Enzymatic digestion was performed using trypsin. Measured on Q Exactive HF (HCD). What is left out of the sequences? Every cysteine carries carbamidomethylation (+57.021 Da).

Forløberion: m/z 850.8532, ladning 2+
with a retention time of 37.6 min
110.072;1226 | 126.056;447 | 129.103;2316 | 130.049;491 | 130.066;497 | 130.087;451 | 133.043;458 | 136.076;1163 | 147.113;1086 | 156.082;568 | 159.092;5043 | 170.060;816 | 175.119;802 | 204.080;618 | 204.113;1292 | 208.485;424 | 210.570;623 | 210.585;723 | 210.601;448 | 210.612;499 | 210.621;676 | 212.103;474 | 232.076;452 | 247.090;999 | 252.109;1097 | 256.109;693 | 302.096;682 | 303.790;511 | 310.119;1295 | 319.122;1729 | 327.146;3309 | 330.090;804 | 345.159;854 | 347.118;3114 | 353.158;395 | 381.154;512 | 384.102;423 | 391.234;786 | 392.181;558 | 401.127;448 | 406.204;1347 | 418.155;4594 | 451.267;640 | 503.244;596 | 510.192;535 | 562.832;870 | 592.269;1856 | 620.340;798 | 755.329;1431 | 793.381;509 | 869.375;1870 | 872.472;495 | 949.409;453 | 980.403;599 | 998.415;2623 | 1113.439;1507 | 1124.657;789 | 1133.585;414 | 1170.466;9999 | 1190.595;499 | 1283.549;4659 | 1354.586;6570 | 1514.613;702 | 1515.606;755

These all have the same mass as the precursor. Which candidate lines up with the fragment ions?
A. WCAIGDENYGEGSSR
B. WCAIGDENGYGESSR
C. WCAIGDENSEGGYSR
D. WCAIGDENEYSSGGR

A, namely WCAIGDENYGEGSSR. Matched b and y fragment ions: 13 for A, 11 for B, 11 for C and 11 for D.

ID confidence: 99%
Annotation: {"175.119": "y1", "406.204": "y4", "592.269": "y6", "755.329": "y7", "869.375": "y8", "998.415": "y9", "1113.439": "y10", "1170.466": "y11", "1283.549": "y12", "1354.586": "y13", "1514.613": "y14", "347.118": "b2", "418.155": "b3", "980.403": "y9-H2O", "319.122": "a2", "204.080": "CA-CO internal", "232.076": "CA internal", "302.096": "GDE internal", "345.159": "CAI internal", "133.043": "Imm-C(cam)", "136.076": "Imm-Y", "159.092": "Imm-W", "1515.606": "y14 isotope"}